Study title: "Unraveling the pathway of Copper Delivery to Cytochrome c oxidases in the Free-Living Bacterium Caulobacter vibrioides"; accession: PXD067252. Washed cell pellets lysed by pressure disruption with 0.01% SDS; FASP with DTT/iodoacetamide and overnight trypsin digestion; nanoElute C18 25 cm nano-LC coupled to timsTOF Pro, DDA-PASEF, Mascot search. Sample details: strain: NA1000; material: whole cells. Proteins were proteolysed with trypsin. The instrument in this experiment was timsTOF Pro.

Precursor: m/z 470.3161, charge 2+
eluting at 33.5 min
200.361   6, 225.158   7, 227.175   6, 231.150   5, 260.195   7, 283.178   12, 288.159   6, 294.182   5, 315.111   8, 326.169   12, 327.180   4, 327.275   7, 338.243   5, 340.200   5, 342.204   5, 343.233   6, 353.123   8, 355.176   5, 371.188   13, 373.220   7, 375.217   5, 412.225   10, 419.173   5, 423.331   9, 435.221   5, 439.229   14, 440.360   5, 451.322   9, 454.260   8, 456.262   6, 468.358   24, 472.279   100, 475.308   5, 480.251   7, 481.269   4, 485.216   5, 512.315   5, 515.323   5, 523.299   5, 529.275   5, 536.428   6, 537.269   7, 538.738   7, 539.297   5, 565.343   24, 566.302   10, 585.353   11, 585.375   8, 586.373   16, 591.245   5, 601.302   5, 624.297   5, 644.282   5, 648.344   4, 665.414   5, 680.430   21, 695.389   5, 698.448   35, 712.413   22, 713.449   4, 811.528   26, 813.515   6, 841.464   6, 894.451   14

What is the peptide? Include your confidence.
KILIPDLK
Chance of being right: 99%

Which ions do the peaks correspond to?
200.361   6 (?), 225.158   7 (b2-NH3), 227.175   6 (int IL), 231.150   5 (?), 260.195   7 (y2), 283.178   12 (?), 288.159   6 (?), 294.182   5 (?), 315.111   8 (?), 326.169   12 (int IPD), 327.180   4 (?), 327.275   7 (a3), 338.243   5 (b3-NH3), 340.200   5 (?), 342.204   5 (?), 343.233   6 (?), 353.123   8 (?), 355.176   5 (?), 371.188   13 (?), 373.220   7 (?), 375.217   5 (y3), 412.225   10 (?), 419.173   5 (?), 423.331   9 (?), 435.221   5 (?), 439.229   14 (?), 440.360   5 (a4), 451.322   9 (b4-NH3), 454.260   8 (y4-H2O), 456.262   6 (?), 468.358   24 (b4), 472.279   100 (y4), 475.308   5 (?), 480.251   7 (?), 481.269   4 (?), 485.216   5 (?), 512.315   5 (?), 515.323   5 (?), 523.299   5 (?), 529.275   5 (?), 536.428   6 (?), 537.269   7 (?), 538.738   7 (?), 539.297   5 (?), 565.343   24 (?), 566.302   10 (?), 585.353   11 (y5), 585.375   8 (?), 586.373   16 (?), 591.245   5 (?), 601.302   5 (?), 624.297   5 (?), 644.282   5 (?), 648.344   4 (?), 665.414   5 (?), 680.430   21 (b6), 695.389   5 (?), 698.448   35 (y6), 712.413   22 (?), 713.449   4 (?), 811.528   26 (y7), 813.515   6 (?), 841.464   6 (?), 894.451   14 (?)